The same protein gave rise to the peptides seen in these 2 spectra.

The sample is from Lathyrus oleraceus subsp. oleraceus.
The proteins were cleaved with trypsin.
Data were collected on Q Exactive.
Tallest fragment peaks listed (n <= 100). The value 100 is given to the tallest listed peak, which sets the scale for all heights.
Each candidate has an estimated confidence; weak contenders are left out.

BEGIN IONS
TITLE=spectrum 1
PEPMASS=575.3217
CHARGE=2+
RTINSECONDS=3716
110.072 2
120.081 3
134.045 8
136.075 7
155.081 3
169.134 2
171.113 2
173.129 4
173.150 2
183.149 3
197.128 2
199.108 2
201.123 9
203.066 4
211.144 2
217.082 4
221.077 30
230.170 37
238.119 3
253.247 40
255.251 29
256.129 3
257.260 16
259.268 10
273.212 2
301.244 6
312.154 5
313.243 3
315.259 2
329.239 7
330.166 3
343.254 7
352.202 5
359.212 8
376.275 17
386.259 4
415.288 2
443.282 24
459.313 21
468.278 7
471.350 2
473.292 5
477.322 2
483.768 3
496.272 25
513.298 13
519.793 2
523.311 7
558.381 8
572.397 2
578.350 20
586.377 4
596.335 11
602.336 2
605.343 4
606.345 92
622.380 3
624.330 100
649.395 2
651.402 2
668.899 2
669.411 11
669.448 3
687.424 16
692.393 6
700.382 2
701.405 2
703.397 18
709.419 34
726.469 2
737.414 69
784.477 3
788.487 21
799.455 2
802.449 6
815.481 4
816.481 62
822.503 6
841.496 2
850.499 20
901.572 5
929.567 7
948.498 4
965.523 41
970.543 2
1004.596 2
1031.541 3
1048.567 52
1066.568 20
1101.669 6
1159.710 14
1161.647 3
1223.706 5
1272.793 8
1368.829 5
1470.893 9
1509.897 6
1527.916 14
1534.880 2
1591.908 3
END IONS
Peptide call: (+229.16)-VNYPIISD
How sure: 99%
Peak annotations:
  134.045 y1
  221.077 y2
  329.239 b1
  443.282 b2
  606.345 b3
  703.397 b4
  816.481 b5
  929.567 b6
  203.066 y2-H2O
  799.455 b5-NH3
  301.244 a1
  415.288 a2
  578.350 a3
  788.487 a5
  901.572 a6
  136.075 Imm-Y
  230.170 tag ion

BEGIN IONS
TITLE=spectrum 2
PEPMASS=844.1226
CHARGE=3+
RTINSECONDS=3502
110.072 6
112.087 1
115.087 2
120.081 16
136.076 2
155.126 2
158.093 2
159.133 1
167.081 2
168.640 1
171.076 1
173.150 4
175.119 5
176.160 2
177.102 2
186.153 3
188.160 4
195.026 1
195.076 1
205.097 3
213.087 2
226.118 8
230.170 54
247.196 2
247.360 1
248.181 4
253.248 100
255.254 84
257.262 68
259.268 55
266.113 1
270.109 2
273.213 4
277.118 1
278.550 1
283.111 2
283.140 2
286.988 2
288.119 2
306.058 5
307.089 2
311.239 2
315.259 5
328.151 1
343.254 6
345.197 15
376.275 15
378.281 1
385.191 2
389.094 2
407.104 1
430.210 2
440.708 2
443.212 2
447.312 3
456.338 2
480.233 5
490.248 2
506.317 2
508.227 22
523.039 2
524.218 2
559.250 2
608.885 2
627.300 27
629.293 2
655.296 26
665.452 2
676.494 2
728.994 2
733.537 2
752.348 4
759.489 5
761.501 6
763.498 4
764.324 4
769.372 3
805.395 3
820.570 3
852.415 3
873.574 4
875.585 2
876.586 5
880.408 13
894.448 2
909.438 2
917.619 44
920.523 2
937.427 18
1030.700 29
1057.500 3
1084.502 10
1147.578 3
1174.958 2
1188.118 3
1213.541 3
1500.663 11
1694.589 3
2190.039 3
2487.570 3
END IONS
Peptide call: (+229.16)-DM(+31.99)FPQGFETADLPSK(+229.16)K(+229.16)
How sure: 90%
Peak annotations:
  376.275 y1
  733.537 y2
  820.570 y3
  917.619 y4
  1030.700 y5
  608.885 y7^2
  345.197 b1
  508.227 b2
  655.296 b3
  752.348 b4
  880.408 b5
  937.427 b6
  1084.502 b7
  1213.541 b8
  1500.663 b11
  480.233 a2
  627.300 a3
  852.415 a5
  909.438 a6
  270.109 int. TAD-H2O
  283.140 int. PQG
  288.119 int. TAD
  430.210 int. FPQG
  559.250 int. PQGFE
  120.081 Imm-F
  230.170 tag ion

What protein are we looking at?
thioredoxin-dependent peroxiredoxin (KIW84_072235, A0A9D4ZWX1, Pisum sativum).

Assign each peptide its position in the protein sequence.
VNYPIISD (104-111), DMFPQGFETADLPSKK (205-220).

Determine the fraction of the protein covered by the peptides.
24 of the 228 residues, or 11%.